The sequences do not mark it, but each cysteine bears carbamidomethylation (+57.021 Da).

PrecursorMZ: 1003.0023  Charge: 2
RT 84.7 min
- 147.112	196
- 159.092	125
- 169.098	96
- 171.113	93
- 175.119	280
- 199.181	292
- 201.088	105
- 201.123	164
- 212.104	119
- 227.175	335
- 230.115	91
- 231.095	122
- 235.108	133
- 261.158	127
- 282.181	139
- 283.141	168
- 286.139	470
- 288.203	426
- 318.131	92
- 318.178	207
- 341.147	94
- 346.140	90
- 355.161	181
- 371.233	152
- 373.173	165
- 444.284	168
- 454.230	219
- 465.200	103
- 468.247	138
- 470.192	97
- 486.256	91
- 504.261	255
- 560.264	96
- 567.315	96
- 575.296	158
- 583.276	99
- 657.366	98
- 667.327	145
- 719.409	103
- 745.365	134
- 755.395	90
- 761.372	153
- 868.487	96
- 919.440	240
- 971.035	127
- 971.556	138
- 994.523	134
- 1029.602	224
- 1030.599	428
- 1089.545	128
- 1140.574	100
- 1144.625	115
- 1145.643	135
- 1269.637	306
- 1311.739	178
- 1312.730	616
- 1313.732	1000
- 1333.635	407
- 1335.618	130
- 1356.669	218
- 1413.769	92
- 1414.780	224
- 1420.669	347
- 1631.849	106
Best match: LGDLSVSPM(ox)GLGTWAWGNK
Certainty: fairly high, 90%
Monoisotopic mass: 2003.9775 Da
Mass error: +6.3 ppm
Explained intensity: 33%
Bond coverage: 13 of 18
Source protein: NADP-dependent oxidoreductase domain-containing protein (Esi_0314_0014, D8LL18)
Location: 32-50
Organism: Ectocarpus siliculosus
Stretches of unproven order: L1-G2, L4-S5, P8-M9, G10-L11, G12-T13
Matched peaks: 286.139 -> b3+; 1333.635 -> y12+; 1420.669 -> y13+; 1269.637 -> y12-CH4SO+; 504.261 -> y4+; 919.440 -> y8+; 1356.669 -> y13-CH4SO+; 318.178 -> y3+; 147.112 -> y1+; 373.173 -> int(GDLS); 575.296 -> y5+; 761.372 -> y6+; 667.327 -> y12++; 468.247 -> b5-H2O+; 1089.545 -> y10+; 261.158 -> y2+; 159.092 -> imm. W; 567.315 -> b6-H2O+; 171.113 -> b2+; 486.256 -> b5+

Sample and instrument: Material from Ectocarpus siliculosus was analysed. Recorded for this sample: strain: Ec32; material: histones from isolated nuclei; extract: acid-extracted histones, SDS-PAGE gel band, protease digest. Digestion of the proteins employed trypsin. Peptides were fragmented with HCD and the spectra were recorded on Q Exactive HF-X.